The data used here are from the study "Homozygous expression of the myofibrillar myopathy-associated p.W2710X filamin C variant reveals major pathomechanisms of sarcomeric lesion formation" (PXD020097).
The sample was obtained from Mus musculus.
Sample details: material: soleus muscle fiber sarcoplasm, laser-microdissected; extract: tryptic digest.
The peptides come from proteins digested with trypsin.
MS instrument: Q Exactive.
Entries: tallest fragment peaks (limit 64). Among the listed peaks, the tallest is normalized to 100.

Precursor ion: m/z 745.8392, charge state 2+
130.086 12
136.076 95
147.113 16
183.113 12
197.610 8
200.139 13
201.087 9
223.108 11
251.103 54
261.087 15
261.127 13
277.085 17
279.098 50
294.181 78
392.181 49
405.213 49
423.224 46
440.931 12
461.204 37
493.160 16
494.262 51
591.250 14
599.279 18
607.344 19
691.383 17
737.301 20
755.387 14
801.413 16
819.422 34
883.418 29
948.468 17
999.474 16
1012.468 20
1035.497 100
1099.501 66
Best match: [Formyl]-SYLSEEM[Oxidation]IAEFK (fairly high)
Modifications: formylation on the N-terminus and oxidation on M7
Chemical formula: C66H99N13O24S
Error: -0.5 ppm
Matched intensity: 86%
Cleavages seen: 10 of 11
Protein match: Troponin C, skeletal muscle (Tnnc2, P20801)
Organism: Mus musculus
Order taken from the database: S1-Y2
Peak identities:
y1-NH3: 130.086
imm(Y): 136.076
y1: 147.113
int AE: 201.087
a2: 251.103
b2-H2O: 261.087
int M[Oxidation]I: 261.127
int EM[Oxidation]: 277.085
b2: 279.098
y2: 294.181
b3: 392.181
y3-H2O: 405.213
y3: 423.224
b4-H2O: 461.204
int SEEM[Oxidation]: 493.160
y4: 494.262
y5: 607.344
b6: 737.301
y7-CH4SO: 819.422
y7: 883.418
y8-CH4SO: 948.468
y8: 1012.468
y9-CH4SO: 1035.497
y9: 1099.501